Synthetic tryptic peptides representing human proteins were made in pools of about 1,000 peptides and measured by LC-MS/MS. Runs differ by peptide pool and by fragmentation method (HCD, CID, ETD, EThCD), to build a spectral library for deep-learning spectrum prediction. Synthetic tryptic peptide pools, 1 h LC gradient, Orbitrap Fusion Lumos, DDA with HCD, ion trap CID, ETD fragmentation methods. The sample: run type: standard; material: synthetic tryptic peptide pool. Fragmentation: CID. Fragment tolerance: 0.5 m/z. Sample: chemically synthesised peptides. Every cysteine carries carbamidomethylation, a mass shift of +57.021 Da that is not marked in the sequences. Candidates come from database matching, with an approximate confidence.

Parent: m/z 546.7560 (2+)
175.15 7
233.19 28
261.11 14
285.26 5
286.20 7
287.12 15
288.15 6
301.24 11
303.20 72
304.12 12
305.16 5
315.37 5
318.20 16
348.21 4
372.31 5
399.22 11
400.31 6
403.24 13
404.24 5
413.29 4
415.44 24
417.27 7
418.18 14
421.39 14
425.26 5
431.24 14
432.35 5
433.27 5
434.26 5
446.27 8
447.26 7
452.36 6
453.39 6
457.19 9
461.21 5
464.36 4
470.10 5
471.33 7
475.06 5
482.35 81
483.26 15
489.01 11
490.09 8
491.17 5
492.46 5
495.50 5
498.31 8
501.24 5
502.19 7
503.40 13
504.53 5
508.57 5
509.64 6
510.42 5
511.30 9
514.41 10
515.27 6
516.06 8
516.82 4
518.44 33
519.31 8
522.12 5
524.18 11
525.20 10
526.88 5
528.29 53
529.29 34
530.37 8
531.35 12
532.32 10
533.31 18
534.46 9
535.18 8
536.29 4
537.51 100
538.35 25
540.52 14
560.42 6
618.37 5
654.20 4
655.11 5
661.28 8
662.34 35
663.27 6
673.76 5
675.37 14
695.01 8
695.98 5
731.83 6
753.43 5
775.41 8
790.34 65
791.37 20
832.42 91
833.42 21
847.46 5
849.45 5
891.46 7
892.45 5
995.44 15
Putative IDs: {"PYGLEDDQR": 0.99}
Modifications: none
Formula: C46H69N13O18
Calculated monoisotopic mass: 1091.4884 Da
Bonds covered: 8 of 8
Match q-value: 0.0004
Measured neutral mass: 1091.497 Da
Peptide ends: one end was not made by the enzyme
Identified fragments:
| m/z | ion |
|---|---|
| 537.51 | p-H2O(2+) |
| 832.42 | y7 |
| 303.20 | y2 |
| 790.34 | b7 |
| 662.34 | y5 |
| 233.19 | a2 |
| 833.42 | y7 13C |
| 791.37 | b7 13C |
| 533.31 | y4 |
| 318.20 | b3 |
| 995.44 | y8 |
| 431.24 | b4 |
| 675.37 | b6 |
| 261.11 | b2 |
| 418.18 | y3 |
| 403.24 | a4 |
| 498.31 | y8(2+) |
| 775.41 | y6 |
| 286.20 | y2-NH3 |
| 175.15 | y1 |
| 560.42 | b5 |
| 663.27 | y5 13C |
| 432.35 | b4 13C |
| 285.26 | y2-H2O |
| 413.29 | b4-H2O |